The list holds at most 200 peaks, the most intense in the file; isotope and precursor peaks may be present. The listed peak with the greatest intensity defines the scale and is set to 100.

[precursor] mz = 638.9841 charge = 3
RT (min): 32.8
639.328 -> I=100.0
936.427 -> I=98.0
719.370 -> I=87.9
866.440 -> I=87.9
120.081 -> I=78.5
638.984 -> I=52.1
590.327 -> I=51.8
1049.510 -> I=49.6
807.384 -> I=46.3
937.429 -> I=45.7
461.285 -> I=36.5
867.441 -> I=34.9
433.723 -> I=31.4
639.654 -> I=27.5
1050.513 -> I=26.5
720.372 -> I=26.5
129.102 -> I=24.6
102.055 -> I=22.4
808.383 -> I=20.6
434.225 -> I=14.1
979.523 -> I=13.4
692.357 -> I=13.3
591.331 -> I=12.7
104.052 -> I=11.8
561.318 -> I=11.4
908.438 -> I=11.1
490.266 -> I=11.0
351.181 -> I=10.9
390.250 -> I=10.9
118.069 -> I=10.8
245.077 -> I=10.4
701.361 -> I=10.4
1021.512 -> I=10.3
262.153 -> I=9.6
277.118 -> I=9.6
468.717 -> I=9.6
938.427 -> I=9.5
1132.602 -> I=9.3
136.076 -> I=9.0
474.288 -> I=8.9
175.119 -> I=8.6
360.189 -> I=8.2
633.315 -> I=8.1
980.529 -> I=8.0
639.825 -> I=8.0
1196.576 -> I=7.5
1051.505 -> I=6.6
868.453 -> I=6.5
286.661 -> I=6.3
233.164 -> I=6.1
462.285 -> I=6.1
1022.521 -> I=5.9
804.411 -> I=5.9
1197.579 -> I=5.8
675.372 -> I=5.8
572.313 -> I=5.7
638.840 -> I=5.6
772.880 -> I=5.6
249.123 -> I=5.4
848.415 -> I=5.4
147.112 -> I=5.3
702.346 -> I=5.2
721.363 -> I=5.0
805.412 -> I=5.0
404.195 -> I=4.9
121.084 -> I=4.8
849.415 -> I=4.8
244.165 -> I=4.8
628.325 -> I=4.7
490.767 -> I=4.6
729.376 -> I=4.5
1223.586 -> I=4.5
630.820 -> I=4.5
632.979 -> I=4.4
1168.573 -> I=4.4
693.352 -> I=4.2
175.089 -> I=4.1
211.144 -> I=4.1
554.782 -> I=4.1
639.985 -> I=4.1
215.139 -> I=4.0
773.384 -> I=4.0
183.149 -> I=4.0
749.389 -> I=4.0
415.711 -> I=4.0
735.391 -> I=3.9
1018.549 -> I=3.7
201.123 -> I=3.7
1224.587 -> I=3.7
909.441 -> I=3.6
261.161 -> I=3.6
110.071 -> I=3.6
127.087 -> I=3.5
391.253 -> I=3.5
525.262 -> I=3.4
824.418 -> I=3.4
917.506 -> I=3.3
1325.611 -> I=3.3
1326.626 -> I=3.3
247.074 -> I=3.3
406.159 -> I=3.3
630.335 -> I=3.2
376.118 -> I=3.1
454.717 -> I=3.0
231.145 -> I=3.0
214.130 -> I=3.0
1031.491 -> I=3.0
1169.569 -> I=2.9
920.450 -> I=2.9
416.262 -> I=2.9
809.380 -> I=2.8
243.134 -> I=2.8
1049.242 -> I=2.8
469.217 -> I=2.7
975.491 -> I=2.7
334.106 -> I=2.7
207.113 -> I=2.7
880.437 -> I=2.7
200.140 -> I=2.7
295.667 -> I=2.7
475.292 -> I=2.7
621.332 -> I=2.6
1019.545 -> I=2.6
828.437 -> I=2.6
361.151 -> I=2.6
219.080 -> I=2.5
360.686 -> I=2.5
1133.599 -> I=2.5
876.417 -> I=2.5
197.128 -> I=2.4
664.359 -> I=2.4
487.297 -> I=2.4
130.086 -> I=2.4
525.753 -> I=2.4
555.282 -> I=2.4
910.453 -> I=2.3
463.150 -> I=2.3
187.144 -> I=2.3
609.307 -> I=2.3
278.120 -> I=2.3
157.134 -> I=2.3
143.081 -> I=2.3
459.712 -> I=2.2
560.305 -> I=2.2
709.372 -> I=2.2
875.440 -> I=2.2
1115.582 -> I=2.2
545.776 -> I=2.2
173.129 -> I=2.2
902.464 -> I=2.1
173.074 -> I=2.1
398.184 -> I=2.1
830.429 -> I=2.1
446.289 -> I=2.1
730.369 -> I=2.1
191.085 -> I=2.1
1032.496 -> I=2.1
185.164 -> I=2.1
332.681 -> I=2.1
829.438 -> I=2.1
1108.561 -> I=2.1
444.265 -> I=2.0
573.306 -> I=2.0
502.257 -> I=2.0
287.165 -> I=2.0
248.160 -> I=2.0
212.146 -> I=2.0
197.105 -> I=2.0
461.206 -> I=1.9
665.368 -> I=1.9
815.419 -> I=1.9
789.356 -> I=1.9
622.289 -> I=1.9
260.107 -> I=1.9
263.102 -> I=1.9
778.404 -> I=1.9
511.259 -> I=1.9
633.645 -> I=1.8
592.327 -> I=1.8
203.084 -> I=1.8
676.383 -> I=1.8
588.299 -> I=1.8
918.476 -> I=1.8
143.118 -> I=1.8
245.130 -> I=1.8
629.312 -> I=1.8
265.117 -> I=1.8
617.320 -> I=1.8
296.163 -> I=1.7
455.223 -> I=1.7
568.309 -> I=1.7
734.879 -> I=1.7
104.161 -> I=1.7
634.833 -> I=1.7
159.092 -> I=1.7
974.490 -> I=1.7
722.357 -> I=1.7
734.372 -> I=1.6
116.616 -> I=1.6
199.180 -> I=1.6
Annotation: 175.12 y1, 262.15 y2, 390.25 y3, 461.29 y4, 231.15 y4(2+), 590.33 y5, 295.67 y5(2+), 719.37 y6, 360.19 y6(2+), 866.44 y7, 433.72 y7(2+), 979.52 y8, 490.27 y8(2+), 1108.56 y9, 554.78 y9(2+), 1223.59 y10, 214.13 b2, 474.29 b4, 561.32 b5, 692.36 b6, 807.38 b7, 404.20 b7(2+), 936.43 b8, 468.72 b8(2+), 1049.51 b9, 525.26 b9(2+), 1196.58 b10, 1325.61 b11, 572.31 y5-H2O, 573.31 y5-NH3, 286.66 y5-H2O(2+), 701.36 y6-H2O, 702.35 y6-NH3, 351.18 y6-H2O(2+), 545.78 y9-H2O(2+), 197.11 b2-NH3, 459.71 b8-H2O(2+), 1031.49 b9-H2O, 446.29 a4, 664.36 a6, 908.44 a8, 1021.51 a9, 632.98 prec-H2O(3+), 633.32 prec-NH3(3+), 638.98 prec(3+), 173.13 IS-CO internal, 191.09 SM-CO internal, 200.14 AK internal, 201.12 IS internal, 215.14 EL-CO internal, 219.08 SM internal, 233.16 FI-CO internal, 243.13 EL internal, 245.08 DE internal, 247.07 MD internal, 249.12 FE-CO internal, 261.16 FI internal, 277.12 FE internal, 334.11 SMD internal, 376.12 MDE internal, 406.16 FEE internal, 463.15 SMDE internal, 102.06 imm E, 104.05 imm M, 120.08 imm F, 121.08 imm F+i, 278.12 FE internal+i, 287.17 y5-H2O(2+)+i, 391.25 y3+i, 434.23 y7(2+)+i, 462.29 y4+i, 469.22 b8(2+)+i, 475.29 b4+i, 490.77 y8(2+)+i, 555.28 y9(2+)+i, 591.33 y5+i, 633.65 prec-NH3(3+)+i, 665.37 a6+i, 720.37 y6+i, 808.38 b7+i, 809.38 b7+2i, 867.44 y7+i, 909.44 a8+i, 910.45 a8+2i, 937.43 b8+i, 938.43 b8+2i, 980.53 y8+i, 1022.52 a9+i, 1032.50 b9-H2O+i, 1050.51 b9+i, 1197.58 b10+i, 1224.59 y10+i, 1326.63 b11+i
Likeliest peptide: GRFISMDELFEEAKSR
Estimated probability: 0.99
Monoisotopic mass: 1913.9305 Da | Precursor error: -0.0 ppm | Share of listed intensity explained: 72% | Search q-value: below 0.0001 | Source protein: Arginine--tRNA ligase (argS, Q6LYG5) | Organism: Methanococcus maripaludis | Neutral mass: 1913.930 Da | Order taken from the database: G1-R2, F3-I4

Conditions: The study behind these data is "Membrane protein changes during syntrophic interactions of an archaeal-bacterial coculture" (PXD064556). Species listed for the study: Nitratidesulfovibrio vulgaris str. Hildenborough and Methanococcus maripaludis S2. Sample details: treatment: monoculture; material: whole cells; medium: CCMA medium, anaerobic, 37 °C; time: stationary phase. Digest: trypsin. MS2 spectra: HCD, acquired on Orbitrap Exploris 480.